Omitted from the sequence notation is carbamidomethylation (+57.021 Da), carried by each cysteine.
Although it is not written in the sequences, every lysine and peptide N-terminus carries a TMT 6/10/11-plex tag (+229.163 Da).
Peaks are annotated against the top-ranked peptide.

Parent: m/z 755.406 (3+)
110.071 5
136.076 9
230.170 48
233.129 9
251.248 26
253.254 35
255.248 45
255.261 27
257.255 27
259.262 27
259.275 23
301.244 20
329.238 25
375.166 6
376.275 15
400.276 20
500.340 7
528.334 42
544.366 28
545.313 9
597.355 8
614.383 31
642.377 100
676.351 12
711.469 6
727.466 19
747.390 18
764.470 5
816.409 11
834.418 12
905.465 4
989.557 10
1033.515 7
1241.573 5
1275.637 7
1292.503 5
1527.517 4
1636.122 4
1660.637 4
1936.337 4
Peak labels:
whole tag 230.170
y3 544.366
b1 329.238
a1 301.244
b5 747.390
y1 376.275
b6 834.418
b4 676.351
b6-H2O 816.409
y7 989.557
imm(Y) 136.076
b3 545.313
b10 1275.637
b8 1033.515
internal PYN 375.166
b7 905.465
Sequence: VESMASAQLEPYNAPAK 0.99
Modifications: only the fixed ones
Formula: C94[13C]8H164N22[15N]2O31S
Source protein: Receptor ligand binding region domain-containing protein (MGAL_10B066562, A0A8B6ECP3)
Location: 359-375
Neutral mass: 2263.196 Da
Order taken from the database: E2-S3, L9-E10, P11-A14, P15-A16

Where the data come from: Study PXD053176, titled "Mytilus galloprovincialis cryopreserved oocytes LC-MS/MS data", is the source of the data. Source species: Mytilus galloprovincialis. Experimental condition: material: oocytes; multiplexed conditions: seawater control, DMSO 1.5 M, ethylene glycol 1.5 M, each cryoprotectant with flash freezing or monitored slow freezing; fraction: 4. The peptides result from digestion with trypsin. Source instrument: LTQ Orbitrap Elite.